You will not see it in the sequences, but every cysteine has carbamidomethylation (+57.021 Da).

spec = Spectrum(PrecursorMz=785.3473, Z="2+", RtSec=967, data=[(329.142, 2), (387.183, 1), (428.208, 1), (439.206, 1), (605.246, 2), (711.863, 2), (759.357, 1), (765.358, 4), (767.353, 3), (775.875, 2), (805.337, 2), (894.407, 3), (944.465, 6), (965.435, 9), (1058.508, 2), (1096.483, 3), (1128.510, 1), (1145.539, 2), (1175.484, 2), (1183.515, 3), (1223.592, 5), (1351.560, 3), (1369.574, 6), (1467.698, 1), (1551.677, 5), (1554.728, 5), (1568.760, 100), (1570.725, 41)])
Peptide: SLGESMAESEATTEK, 90%
Modifications: none; Molecular formula: C62H104N16O29S; Mass error: -4.8 ppm; Explained intensity: 17%; Cleavages seen: 6 of 14; From protein: C2H2-type domain-containing protein (PDIGIT_LOCUS3385, A0A9W4U6M6); Order not shown by the fragments: S1-L2, G3-E4, S9-K15
Assignments:
* 387.183 = b4+
* 765.358 = y7+
* 805.337 = b8+
* 894.407 = y8+
* 965.435 = y9+
* 1096.483 = y10+
* 1175.484 = b12-H2O+
* 1183.515 = y11+
* 1351.560 = y13-H2O+
* 1369.574 = y13+

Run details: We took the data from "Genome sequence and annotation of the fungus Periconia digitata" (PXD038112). The biological source of the sample is Periconia digitata. Mycelium ground in liquid nitrogen, sequential Tris/NaCl/urea/guanidine extraction, reduction, alkylation, trypsin digestion, C18 cleanup; nanoUHPLC timsTOF Pro PASEF DDA, Aurora C18 column, 57 min gradient. Sample details: strain: Y3 (CNCM I-4278); material: mycelium. Digest: trypsin. The measurements were made on timsTOF Pro.